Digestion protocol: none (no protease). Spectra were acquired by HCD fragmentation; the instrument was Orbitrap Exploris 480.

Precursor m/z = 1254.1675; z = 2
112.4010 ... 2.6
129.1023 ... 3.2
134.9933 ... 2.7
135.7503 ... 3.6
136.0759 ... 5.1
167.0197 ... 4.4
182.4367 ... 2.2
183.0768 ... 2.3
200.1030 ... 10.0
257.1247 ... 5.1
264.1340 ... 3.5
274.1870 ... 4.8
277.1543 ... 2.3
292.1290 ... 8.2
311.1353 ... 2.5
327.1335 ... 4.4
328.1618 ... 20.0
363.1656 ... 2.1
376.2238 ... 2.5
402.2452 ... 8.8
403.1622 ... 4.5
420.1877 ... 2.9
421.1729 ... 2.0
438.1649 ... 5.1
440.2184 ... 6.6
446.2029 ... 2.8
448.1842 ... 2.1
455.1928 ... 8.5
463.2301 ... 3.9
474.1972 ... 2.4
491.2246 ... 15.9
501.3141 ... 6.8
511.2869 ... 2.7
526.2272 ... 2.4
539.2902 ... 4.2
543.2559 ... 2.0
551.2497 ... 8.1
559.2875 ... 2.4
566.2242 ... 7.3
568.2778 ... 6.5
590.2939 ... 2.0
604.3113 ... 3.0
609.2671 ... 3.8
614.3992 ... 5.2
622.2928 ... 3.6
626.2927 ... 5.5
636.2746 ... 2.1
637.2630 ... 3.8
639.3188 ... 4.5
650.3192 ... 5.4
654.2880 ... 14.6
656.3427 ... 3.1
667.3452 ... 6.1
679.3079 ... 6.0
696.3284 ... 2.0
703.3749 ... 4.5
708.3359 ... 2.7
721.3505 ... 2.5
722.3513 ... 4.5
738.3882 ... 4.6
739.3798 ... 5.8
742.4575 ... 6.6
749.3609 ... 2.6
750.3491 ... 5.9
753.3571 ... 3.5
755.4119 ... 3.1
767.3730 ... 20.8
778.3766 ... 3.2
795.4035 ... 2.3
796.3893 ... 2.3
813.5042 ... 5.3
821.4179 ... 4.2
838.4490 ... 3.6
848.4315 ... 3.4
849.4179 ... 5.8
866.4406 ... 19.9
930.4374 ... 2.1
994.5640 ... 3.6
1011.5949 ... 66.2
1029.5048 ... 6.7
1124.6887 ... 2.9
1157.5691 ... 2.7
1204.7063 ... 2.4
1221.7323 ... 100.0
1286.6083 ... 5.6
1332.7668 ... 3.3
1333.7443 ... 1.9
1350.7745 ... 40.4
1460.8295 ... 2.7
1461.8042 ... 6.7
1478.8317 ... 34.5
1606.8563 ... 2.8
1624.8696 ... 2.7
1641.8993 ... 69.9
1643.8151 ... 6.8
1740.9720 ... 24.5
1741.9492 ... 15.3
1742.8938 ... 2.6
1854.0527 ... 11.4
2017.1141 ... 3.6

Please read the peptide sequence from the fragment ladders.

The precursor at m/z 1254.1675, charge 2+, has a neutral mass of 2506.320 Da.

y series, C-terminal end first, starting from the mass of water plus a proton (19.018):
y2 274.1870: +255.1692 = perhaps R + V (order unknown)
y3 402.2452: +128.0582 = Q
y4 501.3141: +99.0689 = V
y5 614.3992: +113.0851 = L/I
y6 742.4575: +128.0583 = Q
y 1011.5949: +269.1374 = a gap, not read here
y 1124.6887: +113.0938 = L/I
y 1221.7323: +97.0436 = P
y 1350.7745: +129.0422 = E
y 1478.8317: +128.0572 = Q
y 1641.8993: +163.0676 = Y
y 1740.9720: +99.0727 = V
y 1854.0527: +113.0807 = L/I
y 2017.1141: +163.0614 = Y
The last y ion falls 490.21 short of MH+, which corresponds to a gap, not read here

b series read N-terminus first; origin at a proton (1.007):
b2 200.1030: +199.0957 = perhaps A + Q (order unknown)
b3 328.1618: +128.0588 = Q
b4 491.2246: +163.0628 = Y
b5 654.2880: +163.0634 = Y
b6 767.3730: +113.0850 = L/I
b7 866.4406: +99.0676 = V
b8 1029.5048: +163.0642 = Y
b9 1157.5691: +128.0643 = Q
b10 1286.6083: +129.0392 = E

These steps get as far as {199.0957}QYYLVYQEPL{269.1374}QLVQ{255.1692}, leaving the gaps open. L is written for L/I.

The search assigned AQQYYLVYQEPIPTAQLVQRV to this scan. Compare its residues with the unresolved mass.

199.0957: AQ, 199.096 by calculation
269.1374: PTA, 269.138 by calculation
255.1692: RV, 255.170 by calculation
Peptide mass: 2506.322 Da (calculated).

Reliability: 99%
Explained peaks: 136.0759 [imm Y]; 183.0768 [b2-NH3]; 200.1030 [b2]; 257.1247 [int(QQ)]; 264.1340 [int(QY-CO)]; 274.1870 [y2]; 277.1543 [int(YL)]; 292.1290 [int(QY)]; 311.1353 [b3-NH3]; 327.1335 [int(YY)]; 328.1618 [b3]; 376.2238 [int(YLV)]; 402.2452 [y3]; 403.1622 [int(YQE-H2O)]; 420.1877 [int(QQY)]; 421.1729 [int(YQE)]; 440.2184 [int(YYL)]; 455.1928 [int(QYY)]; 463.2301 [a4]; 474.1972 [b4-NH3]; 491.2246 [b4]; 501.3141 [y4]; 511.2869 [int(PTAQL)]; 539.2902 [int(YYLV)]; 568.2778 [int(QYYL)]; 614.3992 [y5]; 626.2927 [a5]; 636.2746 [b5-H2O]; 637.2630 [b5-NH3]; 654.2880 [b5]; 739.3798 [a6]; 742.4575 [y6]; 749.3609 [b6-H2O]; 750.3491 [b6-NH3]; 767.3730 [b6]; 838.4490 [a7]; 848.4315 [b7-H2O]; 849.4179 [b7-NH3]; 866.4406 [b7]; 994.5640 [y9-NH3]; 1011.5949 [y9]; 1029.5048 [b8]; 1124.6887 [y10]; 1157.5691 [b9]; 1204.7063 [y11-NH3]; 1221.7323 [y11]; 1286.6083 [b10]; 1332.7668 [y12-H2O]; 1333.7443 [y12-NH3]; 1350.7745 [y12]; 1460.8295 [y13-H2O]; 1461.8042 [y13-NH3]; 1478.8317 [y13]; 1624.8696 [y14-NH3]; 1641.8993 [y14]; 1740.9720 [y15]; 1854.0527 [y16]; 2017.1141 [y17]